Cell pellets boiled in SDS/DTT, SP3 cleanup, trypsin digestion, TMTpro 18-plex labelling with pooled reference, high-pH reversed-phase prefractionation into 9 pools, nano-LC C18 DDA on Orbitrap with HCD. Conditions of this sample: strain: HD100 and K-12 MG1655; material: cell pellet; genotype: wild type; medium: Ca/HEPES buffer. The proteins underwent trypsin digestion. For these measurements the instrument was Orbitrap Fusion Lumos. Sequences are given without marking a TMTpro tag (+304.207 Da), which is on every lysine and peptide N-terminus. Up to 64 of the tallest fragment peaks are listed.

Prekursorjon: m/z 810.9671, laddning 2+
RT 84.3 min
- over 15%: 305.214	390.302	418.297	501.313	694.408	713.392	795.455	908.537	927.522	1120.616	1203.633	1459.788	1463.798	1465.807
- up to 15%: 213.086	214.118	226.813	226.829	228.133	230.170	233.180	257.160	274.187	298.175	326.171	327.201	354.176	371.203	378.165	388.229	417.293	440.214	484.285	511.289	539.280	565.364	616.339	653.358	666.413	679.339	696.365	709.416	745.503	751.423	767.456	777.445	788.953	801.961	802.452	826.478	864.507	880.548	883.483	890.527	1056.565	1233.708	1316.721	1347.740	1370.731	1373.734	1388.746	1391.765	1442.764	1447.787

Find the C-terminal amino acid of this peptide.
R = arginine.

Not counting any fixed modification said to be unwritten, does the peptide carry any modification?
None.

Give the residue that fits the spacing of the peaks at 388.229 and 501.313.
Gap 113.084: leucine or isoleucine (L/I), residue mass 113.084.

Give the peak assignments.
213.09 (int. PD), 214.12 (int. NV), 228.13 (int. IN), 257.16 (y2-NH3), 274.19 (y2), 305.21 (tag ion), 326.17 (int. IPD), 327.20 (int. INV), 371.20 (y3-NH3), 378.17 (int. FET), 388.23 (y3), 390.30 (a1), 418.30 (b1), 440.21 (int. PDIN), 484.29 (y4-NH3), 501.31 (y4), 539.28 (int. PDINV), 565.36 (b2), 616.34 (y5), 666.41 (a3), 694.41 (b3), 696.37 (y6-NH3), 713.39 (y6), 767.46 (a4), 777.45 (b4-H2O), 795.46 (b4), 801.96 (precursor-H2O++), 802.45 (precursor-NH3++), 826.48 (y7), 880.55 (a5), 890.53 (b5-H2O), 908.54 (b5), 927.52 (y8), 1056.57 (y9), 1120.62 (b7), 1203.63 (y10), 1233.71 (b8), 1347.74 (b9)

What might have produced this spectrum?
1) IFETIPDINVR	99%

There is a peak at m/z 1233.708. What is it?
The ion observed at m/z 1233.708 is b8. It represents the first 8 residues (IFETIPDI), charge 1+.